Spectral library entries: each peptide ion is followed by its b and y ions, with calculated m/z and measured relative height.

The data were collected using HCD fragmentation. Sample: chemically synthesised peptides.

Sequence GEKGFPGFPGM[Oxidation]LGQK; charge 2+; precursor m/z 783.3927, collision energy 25
1047.529: I = 100 y10;
519.256: I = 73 b5;
746.387: I = 34 y7;
820.399: I = 22 b8;
690.361: I = 21 y13^2;
1251.619: I = 15 y12;
372.188: I = 12 b4;
950.476: I = 7 y9;
1194.598: I = 7 y11;
315.166: I = 4 b3;
616.309: I = 4 b6;
332.193: I = 4 y3;
893.455: I = 4 y8;
1234.593: I = 3 b12;
147.113: I = 3 y1;
673.330: I = 2 b7;
445.277: I = 2 y4;
524.268: I = 2 y10^2;
1419.673: I = 2 b14;
754.882: I = 2 y14^2;
710.340: I = 2 b14^2;
649.334: I = 2 y6;
187.071: I = 2 b2;
1291.614: I = 1 b13;
1121.508: I = 1 b11;
275.171: I = 1 y2;
597.802: I = 1 y11^2;
592.312: I = 1 y5;
917.452: I = 1 b9

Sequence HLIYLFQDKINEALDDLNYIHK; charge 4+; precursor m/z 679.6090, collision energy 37
251.150: I = 100 b2;
284.172: I = 85 y2;
640.382: I = 75 b5;
527.298: I = 70 b4;
1017.500: I = 68 y8;
674.362: I = 65 y5;
364.234: I = 52 b3;
787.446: I = 43 y6;
787.450: I = 43 b6;
147.113: I = 43 y1;
902.473: I = 36 y7;
915.509: I = 30 b7;
560.319: I = 27 y4;
1030.536: I = 27 b8;
397.256: I = 24 y3;
757.904: I = 24 b12^2;
693.382: I = 18 b11^2

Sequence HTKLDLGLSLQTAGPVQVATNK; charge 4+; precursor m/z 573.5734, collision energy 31
428.748: I = 100 y8^2;
913.510: I = 94 y9;
147.113: I = 88 y1;
660.367: I = 87 y6;
856.489: I = 79 y8;
532.309: I = 73 y5;
603.846: I = 70 b11^2;
433.241: I = 69 y4;
718.399: I = 68 b14^2;
457.259: I = 62 y9^2;
483.274: I = 58 b9^2;
539.816: I = 53 b10^2;
654.370: I = 36 b12^2;
261.156: I = 36 y2;
984.547: I = 33 y10;
878.509: I = 21 b8;
362.203: I = 20 y3;
239.114: I = 15 b2;
199.111: I = 12 b5^3;
131.081: I = 12 y2^2

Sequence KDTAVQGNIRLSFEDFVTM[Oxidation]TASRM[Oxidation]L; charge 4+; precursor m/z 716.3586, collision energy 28
837.926: I = 100 b15^2;
911.460: I = 98 b16^2;
960.994: I = 52 b17^2;
694.355: I = 46 y6;
942.438: I = 31 y8;
522.270: I = 27 y4;
593.308: I = 26 y5;
471.723: I = 24 y8^2;
841.391: I = 20 y7;
674.681: I = 16 b18^3;
700.362: I = 12 b7;
780.412: I = 12 b14^2;
715.891: I = 11 b13^2;
1011.518: I = 10 b18^2;
132.102: I = 8 y1;
421.199: I = 7 y7^2;
642.357: I = 6 b12^2;
814.405: I = 6 b8;
862.099: I = 5 b23^3;
515.282: I = 5 b5;
435.238: I = 5 y3;
244.129: I = 5 b2;
643.341: I = 4 b6;
911.111: I = 4 b24^3;
279.137: I = 4 y2;
521.257: I = 4 y9^2;
416.214: I = 3 b4;
816.407: I = 3 y21^3;
345.177: I = 2 b3;
558.953: I = 2 b15^3;
542.299: I = 2 b10^2;
598.841: I = 2 b11^2;
607.976: I = 2 b16^3;
173.092: I = 2 b3^2

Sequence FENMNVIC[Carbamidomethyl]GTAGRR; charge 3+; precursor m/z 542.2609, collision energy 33
674.832: I = 100 y12^2;
739.354: I = 34 y13^2;
552.291: I = 27 y10^2;
617.811: I = 25 y11^2;
277.118: I = 16 b2;
445.735: I = 11 y8^2;
495.269: I = 10 y9^2;
175.119: I = 9 y1;
391.161: I = 7 b3;
389.193: I = 5 y7^2;
777.378: I = 3 y7;
890.463: I = 2 y8;
617.348: I = 2 y6;
309.178: I = 1 y6^2;
459.279: I = 1 y4;
388.242: I = 1 y3;
989.531: I = 1 y9;
1103.574: I = 1 y10

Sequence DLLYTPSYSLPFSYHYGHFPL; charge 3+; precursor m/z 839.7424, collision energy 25
956.457: I = 100 y16^2;
342.202: I = 87 b3;
229.118: I = 73 b2;
229.155: I = 39 y2;
1006.981: I = 34 y17^2;
606.313: I = 25 b5;
505.266: I = 23 b4;
1088.512: I = 17 y18^2;
1364.642: I = 11 y11;
733.367: I = 9 y6;
376.223: I = 8 y3;
132.102: I = 8 y1;
570.303: I = 7 y5;
974.462: I = 6 b16^2;
739.367: I = 6 y12^2

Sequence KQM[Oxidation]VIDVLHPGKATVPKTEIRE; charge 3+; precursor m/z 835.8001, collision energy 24
713.407: I = 100 y13^2;
817.458: I = 46 b15^2;
872.484: I = 43 y7;
304.162: I = 34 y2;
1080.587: I = 23 b9;
888.012: I = 23 y16^2;
417.246: I = 18 y3;
681.882: I = 17 b12^2;
1002.068: I = 15 y18^2;
540.797: I = 14 b9^2;
945.526: I = 13 y17^2;
731.376: I = 13 b6;
1045.077: I = 12 b19^2;
1051.602: I = 11 y19^2;
943.528: I = 11 b8;
1072.600: I = 10 y9;
1143.637: I = 9 y10;
1189.149: I = 9 y21^2;
717.400: I = 9 b13^2;
838.478: I = 9 y15^2;
781.936: I = 8 y14^2;
148.060: I = 7 y1;
767.924: I = 6 b14^2;
616.349: I = 6 b5;
971.552: I = 5 y8;
617.834: I = 5 b11^2;
436.745: I = 4 y7^2;
503.265: I = 4 b4

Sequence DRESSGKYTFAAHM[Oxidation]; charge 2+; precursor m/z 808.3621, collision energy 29
725.839: I = 100 b13^2;
750.849: I = 32 y13^2;
303.112: I = 31 y2;
1313.612: I = 18 b12;
374.149: I = 17 y3;
166.053: I = 11 y1;
1242.575: I = 9 b11;
445.186: I = 8 y4;
760.358: I = 8 b7;
1171.538: I = 7 b10;
693.302: I = 6 y6;
923.422: I = 5 b8;
657.310: I = 4 b12^2;
592.255: I = 4 y5;
1024.469: I = 4 b9;
575.242: I = 2 b5;
632.263: I = 2 b6;
272.135: I = 2 b2;
488.210: I = 2 b4

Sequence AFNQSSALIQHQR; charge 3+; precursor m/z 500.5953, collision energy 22
641.337: I = 100 y11^2;
520.286: I = 23 y9^2;
584.315: I = 16 y10^2;
219.113: I = 14 b2;
476.770: I = 5 y8^2;
714.871: I = 5 y12^2;
568.295: I = 3 y4;
333.156: I = 3 b3;
1039.564: I = 2 y9;
681.379: I = 2 y5;
440.236: I = 2 y3;
433.254: I = 2 y7^2;
461.214: I = 2 b4;
397.735: I = 1 y6^2;
341.193: I = 1 y5^2;
303.178: I = 1 y2;
794.463: I = 1 y6;
865.500: I = 1 y7;
548.246: I = 1 b5;
952.532: I = 1 y8;
819.400: I = 1 b8;
175.119: I = 1 y1

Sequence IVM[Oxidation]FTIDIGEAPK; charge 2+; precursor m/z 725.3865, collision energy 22
619.310: I = 100 y11^2;
1090.578: I = 53 y10;
360.195: I = 48 b3;
943.509: I = 33 y9;
1237.613: I = 32 y11;
842.462: I = 30 y8;
729.378: I = 29 y7;
668.844: I = 22 y12^2;
213.160: I = 21 b2;
501.267: I = 16 y5;
244.166: I = 15 y2;
608.311: I = 13 b5;
315.203: I = 12 y3;
507.264: I = 10 b4;
614.351: I = 9 y6;
949.506: I = 7 b8;
836.422: I = 5 b7;
1206.608: I = 5 b11;
721.395: I = 5 b6;
444.245: I = 4 y4;
1135.570: I = 4 b10;
1006.528: I = 2 b9;
147.113: I = 1 y1;
1336.682: I = 1 y12

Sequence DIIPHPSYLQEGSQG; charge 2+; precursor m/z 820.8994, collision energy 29
229.118: I = 100 b2;
1164.605: I = 83 b10;
204.098: I = 78 y2;
1036.546: I = 68 b9;
1293.647: I = 54 b11;
576.314: I = 36 b5;
291.130: I = 35 y3;
1299.596: I = 33 y12;
923.462: I = 33 b8;
1437.701: I = 28 b13;
477.194: I = 28 y5;
1350.669: I = 28 b12;
342.202: I = 27 b3;
348.151: I = 27 y4;
647.327: I = 17 b11^2;
650.302: I = 16 y12^2;
718.337: I = 15 y7;
582.806: I = 14 b10^2;
605.253: I = 14 y6;
675.838: I = 11 b12^2;
719.354: I = 11 b13^2;
1412.680: I = 9 y13;
706.844: I = 9 y13^2;
783.383: I = 9 b14^2

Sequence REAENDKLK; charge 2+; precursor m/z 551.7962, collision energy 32
147.113: I = 100 y1;
843.396: I = 83 b7;
956.480: I = 58 b8;
260.197: I = 31 y2;
422.201: I = 10 b7^2;
478.743: I = 9 b8^2

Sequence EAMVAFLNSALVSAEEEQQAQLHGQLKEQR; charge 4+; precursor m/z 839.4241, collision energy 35
201.087: I = 100 b2;
1055.020: I = 96 y18^2;
332.127: I = 70 b3;
175.119: I = 68 y1;
858.479: I = 65 y7;
1104.554: I = 61 y19^2;
995.538: I = 57 y8;
303.178: I = 42 y2;
1011.504: I = 37 y17^2;
911.464: I = 34 y15^2;
975.985: I = 32 y16^2;
432.220: I = 31 y3;
718.392: I = 29 y12^2;
846.942: I = 28 y14^2;
1108.622: I = 27 y9;
649.301: I = 24 b6;
1307.718: I = 22 y11;
801.458: I = 22 y6;
560.315: I = 21 y4;
654.363: I = 20 y11^2;
782.421: I = 16 y13^2;
975.500: I = 14 y26^3;
673.399: I = 13 y5;
502.233: I = 11 b5